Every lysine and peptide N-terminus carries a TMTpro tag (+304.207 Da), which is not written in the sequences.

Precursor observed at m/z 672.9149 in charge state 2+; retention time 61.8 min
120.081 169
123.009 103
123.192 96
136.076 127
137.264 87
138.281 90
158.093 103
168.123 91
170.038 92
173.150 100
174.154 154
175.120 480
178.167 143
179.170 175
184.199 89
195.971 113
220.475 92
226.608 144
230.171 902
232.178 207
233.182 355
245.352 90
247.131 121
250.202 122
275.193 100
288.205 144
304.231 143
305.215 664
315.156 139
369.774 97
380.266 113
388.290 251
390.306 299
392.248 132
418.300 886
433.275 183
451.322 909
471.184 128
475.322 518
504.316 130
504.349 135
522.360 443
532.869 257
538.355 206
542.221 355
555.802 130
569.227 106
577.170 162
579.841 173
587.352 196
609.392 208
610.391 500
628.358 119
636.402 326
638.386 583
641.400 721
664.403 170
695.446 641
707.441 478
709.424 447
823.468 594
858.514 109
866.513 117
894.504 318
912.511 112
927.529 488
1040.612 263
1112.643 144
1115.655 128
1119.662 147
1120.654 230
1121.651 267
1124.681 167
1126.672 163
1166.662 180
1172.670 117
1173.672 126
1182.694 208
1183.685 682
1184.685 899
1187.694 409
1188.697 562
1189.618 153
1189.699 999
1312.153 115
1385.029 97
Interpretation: LGYANAK
How sure: 0.99
Formula: C49[13C]14H103N11[15N]4O16
Calculated monoisotopic mass: 1343.8058 Da
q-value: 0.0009
Stretches of unproven order: none
Annotation: y1 451.322, y2 522.360, y3 636.402, y4 707.441, y6 927.529, b1 418.300, b2 475.322, b3 638.386, b4 709.424, b5 823.468, b6 894.504, y2-18 504.349, a1 390.306, a3 610.391, a6 866.513, precursor-17(2+) 664.403, Y immonium 136.076, intact tag 305.215

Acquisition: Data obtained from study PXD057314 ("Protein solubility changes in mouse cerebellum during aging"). Organism: Mus musculus. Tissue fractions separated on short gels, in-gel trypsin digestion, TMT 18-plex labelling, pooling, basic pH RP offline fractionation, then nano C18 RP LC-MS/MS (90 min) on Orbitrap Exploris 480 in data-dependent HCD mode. Sample details: run type: fraction series; material: cerebellum; fraction: 20. The peptides come from proteins digested with trypsin. The fragmentation method was HCD, and the measurements were made on Orbitrap Exploris 480.